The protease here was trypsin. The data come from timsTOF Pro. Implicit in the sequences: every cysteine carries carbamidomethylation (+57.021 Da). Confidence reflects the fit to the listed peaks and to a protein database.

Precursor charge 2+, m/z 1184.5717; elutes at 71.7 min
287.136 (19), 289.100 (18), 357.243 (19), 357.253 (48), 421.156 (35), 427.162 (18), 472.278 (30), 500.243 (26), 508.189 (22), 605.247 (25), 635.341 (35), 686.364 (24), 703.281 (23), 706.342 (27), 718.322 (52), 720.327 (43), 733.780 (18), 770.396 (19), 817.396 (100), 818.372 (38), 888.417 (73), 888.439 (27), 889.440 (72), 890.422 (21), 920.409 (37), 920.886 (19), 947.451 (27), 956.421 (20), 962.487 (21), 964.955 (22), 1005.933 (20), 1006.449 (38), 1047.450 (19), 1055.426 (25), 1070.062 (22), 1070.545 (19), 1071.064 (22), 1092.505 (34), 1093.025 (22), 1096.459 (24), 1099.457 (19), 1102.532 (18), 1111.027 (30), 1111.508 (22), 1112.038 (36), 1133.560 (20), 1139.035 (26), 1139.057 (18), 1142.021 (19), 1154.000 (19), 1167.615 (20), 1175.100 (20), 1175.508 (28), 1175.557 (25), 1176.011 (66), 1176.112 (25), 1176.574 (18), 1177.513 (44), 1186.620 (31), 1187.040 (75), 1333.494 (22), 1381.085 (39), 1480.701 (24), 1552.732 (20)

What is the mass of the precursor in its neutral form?
2367.129 Da, which is the difference m/z − 1.00728 multiplied by 2.

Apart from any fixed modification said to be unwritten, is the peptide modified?
Nope.

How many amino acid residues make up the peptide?
A total of 21 residues.

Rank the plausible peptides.
PSPYCIVAPDTVIHCEGDPIK (near certain)

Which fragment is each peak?
357.253 = y3, 421.156 = int(PYC), 472.278 = y4, 508.189 = int(SPYC), 605.247 = b5, 718.322 = b6, 817.396 = b7, 818.372 = y7, 888.439 = b8, 920.409 = b16 2+, 962.487 = y17 2+, 1006.449 = b18 2+, 1092.505 = y19 2+, 1102.532 = b20-H2O 2+, 1111.508 = b20 2+, 1175.557 = precursor-H2O 2+, 1480.701 = y13

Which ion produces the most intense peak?
m/z 817.396: b7, the first 7 residues (PSPYCIV), charge 1+.

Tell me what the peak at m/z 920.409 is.
It is b16 2+ at m/z 920.409: the first 16 residues (PSPYCIVAPDTVIHCE), charge 2+.